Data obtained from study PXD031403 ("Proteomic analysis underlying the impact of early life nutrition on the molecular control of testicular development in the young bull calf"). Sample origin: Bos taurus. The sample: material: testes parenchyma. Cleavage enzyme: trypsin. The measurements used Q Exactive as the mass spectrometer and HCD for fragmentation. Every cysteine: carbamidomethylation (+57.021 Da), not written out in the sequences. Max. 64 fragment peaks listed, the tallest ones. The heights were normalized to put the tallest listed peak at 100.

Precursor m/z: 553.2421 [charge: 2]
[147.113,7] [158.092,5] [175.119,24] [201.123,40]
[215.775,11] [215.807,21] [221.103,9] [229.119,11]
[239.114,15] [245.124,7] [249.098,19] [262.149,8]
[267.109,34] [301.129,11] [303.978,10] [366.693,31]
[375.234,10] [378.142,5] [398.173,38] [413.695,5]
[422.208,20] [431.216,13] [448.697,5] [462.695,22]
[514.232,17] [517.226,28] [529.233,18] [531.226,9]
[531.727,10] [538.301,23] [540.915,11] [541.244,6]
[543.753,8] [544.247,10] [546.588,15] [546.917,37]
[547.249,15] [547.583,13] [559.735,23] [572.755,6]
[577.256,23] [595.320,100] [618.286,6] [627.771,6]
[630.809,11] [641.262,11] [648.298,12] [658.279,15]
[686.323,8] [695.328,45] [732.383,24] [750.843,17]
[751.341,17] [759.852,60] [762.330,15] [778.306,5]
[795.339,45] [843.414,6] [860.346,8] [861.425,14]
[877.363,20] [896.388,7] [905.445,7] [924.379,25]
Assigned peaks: y1 at 175.119; y5 at 577.256; y6 at 648.298; y7 at 762.330; y8 at 877.363; b2 at 229.119; b5 at 529.233; y1-NH3 at 158.092; y8-NH3 at 860.346; a2 at 201.123; p-H2O^2 at 544.247
Proposed peptide: DLDNAGESER (firm, 99%)
Elemental formula: C42H68N14O21; Monoisotopic mass: 1104.4683 Da; Precursor error: +1.2 ppm; Share of listed intensity explained: 16%; Backbone bonds with an ion: 5 of 9; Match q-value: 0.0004; Species: Bos taurus; Measured neutral mass: 1104.470 Da